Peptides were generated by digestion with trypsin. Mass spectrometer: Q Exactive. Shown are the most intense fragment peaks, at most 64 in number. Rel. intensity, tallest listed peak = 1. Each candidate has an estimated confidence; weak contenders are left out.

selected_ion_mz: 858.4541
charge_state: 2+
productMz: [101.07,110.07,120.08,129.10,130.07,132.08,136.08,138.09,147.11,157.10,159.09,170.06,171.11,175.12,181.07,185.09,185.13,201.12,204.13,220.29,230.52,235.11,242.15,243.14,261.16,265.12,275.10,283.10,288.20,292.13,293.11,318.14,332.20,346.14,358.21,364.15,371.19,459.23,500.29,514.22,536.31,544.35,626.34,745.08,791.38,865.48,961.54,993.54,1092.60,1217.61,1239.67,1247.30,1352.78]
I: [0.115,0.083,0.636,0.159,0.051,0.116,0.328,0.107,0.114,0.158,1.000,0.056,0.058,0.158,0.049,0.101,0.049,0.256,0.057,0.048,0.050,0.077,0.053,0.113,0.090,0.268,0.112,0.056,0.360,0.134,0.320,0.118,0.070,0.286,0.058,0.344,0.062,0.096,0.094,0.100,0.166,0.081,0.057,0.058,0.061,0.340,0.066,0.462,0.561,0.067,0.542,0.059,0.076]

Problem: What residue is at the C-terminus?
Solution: Residue: arginine (R).

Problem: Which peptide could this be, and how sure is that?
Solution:
- EYALFVQSIETFLR | 0.99

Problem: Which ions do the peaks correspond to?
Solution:
* 101.07 = imm. Q
* 120.08 = imm. F
* 136.08 = imm. Y
* 175.12 = y1
* 185.13 = int AL
* 201.12 = int SI
* 235.11 = int YA
* 243.14 = int IE
* 261.16 = int LF
* 265.12 = a2
* 275.10 = b2-H2O
* 288.20 = y2
* 293.11 = b2
* 332.20 = int ALF
* 346.14 = b3-H2O
* 364.15 = b3
* 459.23 = b4-H2O
* 536.31 = y4
* 865.48 = y7
* 993.54 = y8
* 1092.60 = y9
* 1239.67 = y10

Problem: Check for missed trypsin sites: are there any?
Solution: Missed cleavages: none.

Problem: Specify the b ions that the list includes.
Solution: b2 and b3.

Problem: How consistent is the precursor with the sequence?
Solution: Since the calculated m/z is 858.4538, the error works out to +0.4 ppm.

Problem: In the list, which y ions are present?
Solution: y1, y2, y4, y7, y8, y9 and y10.